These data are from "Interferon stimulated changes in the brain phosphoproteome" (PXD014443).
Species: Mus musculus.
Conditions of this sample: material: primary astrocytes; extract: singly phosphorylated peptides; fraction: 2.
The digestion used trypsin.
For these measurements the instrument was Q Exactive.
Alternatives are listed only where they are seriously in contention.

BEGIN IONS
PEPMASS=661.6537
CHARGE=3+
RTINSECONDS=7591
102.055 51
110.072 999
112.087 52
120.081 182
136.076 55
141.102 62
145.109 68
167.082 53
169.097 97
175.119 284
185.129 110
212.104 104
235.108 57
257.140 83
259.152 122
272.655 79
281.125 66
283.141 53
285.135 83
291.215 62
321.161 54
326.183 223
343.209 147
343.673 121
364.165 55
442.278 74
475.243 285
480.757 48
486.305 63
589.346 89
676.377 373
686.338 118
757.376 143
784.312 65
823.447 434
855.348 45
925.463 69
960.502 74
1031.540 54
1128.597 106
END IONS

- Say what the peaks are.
  175.119,y1
343.209,y3
442.278,y4
589.346,y5
676.377,y6
823.447,y7
960.502,y8
480.757,y8²⁺
1031.540,y9
1128.597,y10
259.152,b1
784.312,b5
855.348,b6
326.183,y3-NH3
475.243,b3-H3PO4
686.338,b5-H3PO4
757.376,b6-H3PO4
925.463,b8-H3PO4
141.102,internal AP-CO
169.097,internal AP
212.104,internal PN
235.108,internal FS
257.140,internal HF-CO
283.141,internal PNA
285.135,internal HF
110.072,imm H
112.087,imm R-NH3
120.081,imm F
145.109,intact tag

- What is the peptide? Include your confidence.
  (itraq4)-NFS(ph)PNAPAHFSFVPAR (99%)

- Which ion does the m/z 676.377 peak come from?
  Ion y6 is the peak at m/z 676.377: the last 6 residues (SFVPAR), charge 1+.

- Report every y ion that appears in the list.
  y1, y3, y4, y5, y6, y7, y8, y9 and y10.

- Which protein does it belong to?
  Microtubule-associated serine/threonine-protein kinase 2 (Mast2, Q60592), residues 147 to 162.